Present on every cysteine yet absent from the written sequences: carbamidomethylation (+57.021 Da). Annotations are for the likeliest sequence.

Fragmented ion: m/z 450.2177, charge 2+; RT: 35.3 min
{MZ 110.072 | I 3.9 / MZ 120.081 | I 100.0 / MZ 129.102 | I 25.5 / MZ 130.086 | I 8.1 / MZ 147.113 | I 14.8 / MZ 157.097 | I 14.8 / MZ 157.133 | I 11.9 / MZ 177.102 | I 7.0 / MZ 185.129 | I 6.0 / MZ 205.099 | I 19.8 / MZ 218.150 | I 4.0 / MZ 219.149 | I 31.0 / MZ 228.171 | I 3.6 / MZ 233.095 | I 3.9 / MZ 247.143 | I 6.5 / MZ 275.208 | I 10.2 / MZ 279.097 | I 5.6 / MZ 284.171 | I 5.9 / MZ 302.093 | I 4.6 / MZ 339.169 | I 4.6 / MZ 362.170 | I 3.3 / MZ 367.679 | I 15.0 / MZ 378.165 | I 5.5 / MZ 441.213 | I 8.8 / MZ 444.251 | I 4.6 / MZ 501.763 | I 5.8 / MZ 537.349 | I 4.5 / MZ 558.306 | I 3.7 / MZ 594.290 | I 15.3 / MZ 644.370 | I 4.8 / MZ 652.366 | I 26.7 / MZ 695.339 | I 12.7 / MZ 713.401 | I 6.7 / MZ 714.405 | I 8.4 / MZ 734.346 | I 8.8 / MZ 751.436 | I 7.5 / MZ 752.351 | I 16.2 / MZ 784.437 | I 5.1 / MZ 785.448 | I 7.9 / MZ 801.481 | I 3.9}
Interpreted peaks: y1 +K at 147.113 | y6 at 594.290 | y7 +T at 695.339 | y8 +G at 752.351 | b2 +FG at 205.099 | y1-H2O at 129.102 | y1-NH3 at 130.086 | y7-H2O++ at 339.169 | y8-H2O at 734.346 | y8-H2O++ at 367.679 | a2 at 177.102 | prec-H2O++ at 441.213 | int MT at 233.095 | imm. F at 120.081
Proposed peptides:
1. FGTGGMTTK | 0.99
Mods: none
Formula: C38H62N10O13S
Calculated monoisotopic mass: 898.4219 Da
Precursor error: -1.1 ppm
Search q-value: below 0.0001
Taxon: Liquorilactobacillus hordei
Residues the ladder does not order: G4-T8

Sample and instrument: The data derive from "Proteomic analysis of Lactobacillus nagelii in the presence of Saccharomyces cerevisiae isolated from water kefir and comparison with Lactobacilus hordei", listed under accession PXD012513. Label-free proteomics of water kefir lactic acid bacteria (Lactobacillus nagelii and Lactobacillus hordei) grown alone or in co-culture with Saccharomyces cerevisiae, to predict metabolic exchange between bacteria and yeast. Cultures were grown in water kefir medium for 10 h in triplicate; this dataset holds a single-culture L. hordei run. Recorded for this sample: organism: Liquorilactobacillus hordei; strain: TMW 1.1822; material: whole culture cells; treatment: none (single culture); time: 10 hour; medium: water kefir medium. Enzyme used for proteolysis: trypsin. Data were collected with HCD fragmentation on Q Exactive HF.